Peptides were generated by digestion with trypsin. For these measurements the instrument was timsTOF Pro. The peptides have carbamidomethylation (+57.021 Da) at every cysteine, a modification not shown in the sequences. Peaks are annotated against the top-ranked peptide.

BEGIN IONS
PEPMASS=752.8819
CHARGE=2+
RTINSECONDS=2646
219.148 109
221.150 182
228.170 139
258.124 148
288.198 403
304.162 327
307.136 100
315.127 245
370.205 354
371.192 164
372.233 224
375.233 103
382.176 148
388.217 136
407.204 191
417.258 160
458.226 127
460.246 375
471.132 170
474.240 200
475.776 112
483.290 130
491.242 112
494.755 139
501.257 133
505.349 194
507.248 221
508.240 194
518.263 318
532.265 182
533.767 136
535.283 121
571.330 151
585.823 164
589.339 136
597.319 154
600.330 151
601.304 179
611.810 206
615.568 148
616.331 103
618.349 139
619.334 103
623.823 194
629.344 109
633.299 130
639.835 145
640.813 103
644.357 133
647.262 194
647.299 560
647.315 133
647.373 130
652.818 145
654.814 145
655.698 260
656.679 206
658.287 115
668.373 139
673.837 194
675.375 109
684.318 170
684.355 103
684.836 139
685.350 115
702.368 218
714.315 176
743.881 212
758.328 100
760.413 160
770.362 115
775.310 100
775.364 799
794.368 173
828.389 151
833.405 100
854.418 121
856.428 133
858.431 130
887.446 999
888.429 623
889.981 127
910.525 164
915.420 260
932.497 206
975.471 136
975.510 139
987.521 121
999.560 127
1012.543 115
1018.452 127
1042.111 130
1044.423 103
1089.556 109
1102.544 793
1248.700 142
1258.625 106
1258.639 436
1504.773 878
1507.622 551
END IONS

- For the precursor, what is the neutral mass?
  1503.749 Da. Working: subtract the proton mass 1.00728 from the m/z, then multiply by 2.

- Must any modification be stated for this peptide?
  Modifications to report: none.

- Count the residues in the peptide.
  Peptide length = 13 residues.

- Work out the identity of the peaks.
  288.198: y2, 532.265: y4, 647.299: y5, 775.364: y6, 888.429: y7, 987.521: y8, 601.304: y10^2, 1258.625: y11, 304.162: b3, 518.263: b5, 1102.544: b10, 758.328: y6-NH3, 219.148: a2, 743.881: prec-H2O^2, 371.192: int(VGVD)

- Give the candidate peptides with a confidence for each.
  FVGVDVLQDEDLR - 0.99